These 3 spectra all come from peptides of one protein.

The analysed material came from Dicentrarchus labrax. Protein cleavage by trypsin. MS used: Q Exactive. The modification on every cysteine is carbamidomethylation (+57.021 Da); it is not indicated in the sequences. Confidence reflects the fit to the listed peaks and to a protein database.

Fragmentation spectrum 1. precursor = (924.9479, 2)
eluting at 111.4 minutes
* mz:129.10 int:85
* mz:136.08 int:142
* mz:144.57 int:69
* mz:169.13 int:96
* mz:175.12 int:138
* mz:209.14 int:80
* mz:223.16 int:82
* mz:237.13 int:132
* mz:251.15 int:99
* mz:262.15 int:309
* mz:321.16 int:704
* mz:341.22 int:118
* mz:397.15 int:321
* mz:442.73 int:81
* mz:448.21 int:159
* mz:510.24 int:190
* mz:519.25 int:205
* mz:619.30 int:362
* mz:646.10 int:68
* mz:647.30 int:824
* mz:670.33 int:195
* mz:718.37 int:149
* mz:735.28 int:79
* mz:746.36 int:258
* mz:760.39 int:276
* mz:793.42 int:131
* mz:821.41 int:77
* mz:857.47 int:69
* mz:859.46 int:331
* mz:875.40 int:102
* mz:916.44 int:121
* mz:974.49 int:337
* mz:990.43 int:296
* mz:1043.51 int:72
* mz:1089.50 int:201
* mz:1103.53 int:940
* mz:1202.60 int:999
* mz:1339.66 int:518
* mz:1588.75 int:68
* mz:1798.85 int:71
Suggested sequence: (pyro)-QPGMLHVEDVIQAGESR (0.99)
Matched peaks: 175.12 = y1 | 209.14 = internal HV-CO | 223.16 = internal LH-CO | 237.13 = internal HV | 251.15 = internal LH | 262.15 = y2 | 341.22 = internal VIQ | 397.15 = b4 | 448.21 = y4 | 510.24 = b5 | 519.25 = y5 | 619.30 = a6 | 647.30 = b6 | 670.33 = y12++ | 718.37 = y13-NH3++ | 746.36 = b7 | 760.39 = y7 | 859.46 = y8 | 875.40 = b8 | 916.44 = prec-NH3++ | 974.49 = y9 | 990.43 = b9 | 1089.50 = b10 | 1103.53 = y10 | 1339.66 = y12

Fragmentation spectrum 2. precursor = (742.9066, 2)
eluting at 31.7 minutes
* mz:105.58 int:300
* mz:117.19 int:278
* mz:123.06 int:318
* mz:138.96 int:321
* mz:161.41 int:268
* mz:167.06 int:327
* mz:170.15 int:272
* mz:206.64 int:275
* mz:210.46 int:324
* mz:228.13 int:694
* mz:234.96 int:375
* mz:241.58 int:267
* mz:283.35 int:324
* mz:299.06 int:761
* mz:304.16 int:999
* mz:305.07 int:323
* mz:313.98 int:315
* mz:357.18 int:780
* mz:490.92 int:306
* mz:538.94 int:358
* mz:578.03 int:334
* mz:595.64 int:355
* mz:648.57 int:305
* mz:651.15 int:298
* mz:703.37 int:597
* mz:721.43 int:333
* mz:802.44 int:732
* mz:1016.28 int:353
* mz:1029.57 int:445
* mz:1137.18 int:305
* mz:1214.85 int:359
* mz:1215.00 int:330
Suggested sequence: VQEVQVVGVKDER (0.99)
Matched peaks: 228.13 = b2 | 304.16 = y2 | 357.18 = b3 | 703.37 = y6 | 802.44 = y7 | 1029.57 = y9

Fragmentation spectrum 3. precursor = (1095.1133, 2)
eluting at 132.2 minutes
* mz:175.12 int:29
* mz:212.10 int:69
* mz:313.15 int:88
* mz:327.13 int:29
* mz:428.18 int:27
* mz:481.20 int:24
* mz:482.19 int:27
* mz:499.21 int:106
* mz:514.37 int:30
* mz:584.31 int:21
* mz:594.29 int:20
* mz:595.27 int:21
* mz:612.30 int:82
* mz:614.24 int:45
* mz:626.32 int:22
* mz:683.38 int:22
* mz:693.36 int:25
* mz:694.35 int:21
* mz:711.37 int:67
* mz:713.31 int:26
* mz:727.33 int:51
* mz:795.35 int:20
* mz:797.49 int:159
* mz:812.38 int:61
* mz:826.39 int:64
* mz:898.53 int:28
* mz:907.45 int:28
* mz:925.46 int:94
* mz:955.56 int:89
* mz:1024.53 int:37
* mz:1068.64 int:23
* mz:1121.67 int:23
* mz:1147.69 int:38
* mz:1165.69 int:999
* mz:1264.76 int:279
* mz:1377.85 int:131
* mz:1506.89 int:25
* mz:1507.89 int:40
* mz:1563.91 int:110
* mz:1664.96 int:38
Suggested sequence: VVDPNTGEIVPLGTPGELLIR (0.99)
Matched peaks: 175.12 = y1 | 212.10 = internal PN | 313.15 = internal PNT | 327.13 = internal DPN | 428.18 = internal DPNT | 499.21 = internal PNTGE | 514.37 = y4 | 612.30 = internal PNTGEI | 626.32 = b6 | 795.35 = b8-NH3 | 797.49 = y7 | 812.38 = b8 | 898.53 = y8 | 907.45 = b9-H2O | 925.46 = b9 | 955.56 = y9 | 1024.53 = b10 | 1068.64 = y10 | 1147.69 = y11-H2O | 1165.69 = y11 | 1264.76 = y12 | 1377.85 = y13 | 1506.89 = y14 | 1507.89 = y14 13C | 1563.91 = y15 | 1664.96 = y16

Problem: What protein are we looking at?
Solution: Medium-chain acyl-CoA ligase ACSF2, mitochondrial (LOC127356503, A0A8P4KM20).

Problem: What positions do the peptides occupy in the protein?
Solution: QPGMLHVEDVIQAGESR (241-257), VVDPNTGEIVPLGTPGELLIR (451-471), VQEVQVVGVKDER (542-554).

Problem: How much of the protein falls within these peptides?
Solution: Residue count: 51 covered of 624 total (8%).